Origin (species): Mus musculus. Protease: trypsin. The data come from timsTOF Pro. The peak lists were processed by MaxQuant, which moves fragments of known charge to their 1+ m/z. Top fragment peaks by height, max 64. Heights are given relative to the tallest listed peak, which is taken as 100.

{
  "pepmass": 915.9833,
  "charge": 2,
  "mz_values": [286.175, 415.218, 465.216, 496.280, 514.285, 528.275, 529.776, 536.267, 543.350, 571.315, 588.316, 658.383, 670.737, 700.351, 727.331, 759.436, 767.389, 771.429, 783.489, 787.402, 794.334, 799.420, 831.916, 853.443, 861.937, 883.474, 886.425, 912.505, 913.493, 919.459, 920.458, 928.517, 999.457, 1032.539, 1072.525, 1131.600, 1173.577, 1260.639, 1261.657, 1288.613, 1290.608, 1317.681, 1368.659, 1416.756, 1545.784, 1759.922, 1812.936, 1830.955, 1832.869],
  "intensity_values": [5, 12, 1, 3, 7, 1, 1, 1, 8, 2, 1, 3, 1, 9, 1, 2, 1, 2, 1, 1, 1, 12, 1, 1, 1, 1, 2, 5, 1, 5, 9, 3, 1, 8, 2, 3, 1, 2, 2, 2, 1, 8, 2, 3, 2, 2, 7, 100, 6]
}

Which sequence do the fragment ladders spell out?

With m/z 915.9833 and charge 2+, the precursor has a neutral mass of 1829.952 Da.

With water plus a proton (19.018) as the starting point, the y ladder from the C-terminus reads:
y(n) 543.350: +524.332 = a gap (residues unknown)
y(n) 658.383: +115.033 = D
y(n) 759.436: +101.053 = T
y(n) 919.459: +160.023 = C(+57.02)
y(n) 1032.539: +113.080 = L/I
y(n) 1131.600: +99.061 = V
y(n) 1260.639: +129.039 = E
y(n) 1545.784: +285.145 = perhaps E + R, or V + W (order unknown)
y(n) 1759.922: +214.138 = perhaps L/I + T (order unknown)
From the end of the y ladder to the whole peptide (MH+): 71.04 = A

The b ladder begins at 1.007 (a proton) and is read from the N-terminus:
b2 286.175: +285.168 = perhaps V + W (order unknown)
b3 415.218: +129.043 = E
b4 514.285: +99.067 = V
b5 571.315: +57.030 = G
b6 700.351: +129.036 = E
b7 799.420: +99.069 = V
b8 912.505: +113.085 = L/I
b9 1072.525: +160.020 = C(+57.02)
b10 1173.577: +101.052 = T
b11 1288.613: +115.036 = D
Between the last b ion and the whole peptide (MH+ - H2O): 524.34 = a gap (residues unknown)

Together the steps give A<gap 214.138>EVGEVLC[+57.0215]TD<gap 524.332>, with each open stretch written as its mass. I and L are not distinguished.

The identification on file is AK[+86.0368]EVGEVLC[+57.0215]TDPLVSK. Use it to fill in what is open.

K[+86.0368] accounts for the 214.138 gap (calc. 214.132).
PLVSK accounts for the 524.332 gap (calc. 524.332).
The peptide's calculated mass is 1829.944 Da.

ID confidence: 90%
Identified fragments: 543.350 -> y5+; 658.383 -> y6+; 759.436 -> y7+; 919.459 -> y8+; 1032.539 -> y9+; 1131.600 -> y10+; 1260.639 -> y11+; 1317.681 -> y12+; 1416.756 -> y13+; 1545.784 -> y14+; 1759.922 -> y15+; 286.175 -> b2+; 415.218 -> b3+; 514.285 -> b4+; 571.315 -> b5+; 700.351 -> b6+; 799.420 -> b7+; 912.505 -> b8+; 1072.525 -> b9+; 1173.577 -> b10+; 1288.613 -> b11+; 496.280 -> b4-H2O+; 1368.659 -> b12-NH3+; 771.429 -> a7+; 1830.955 -> precursor+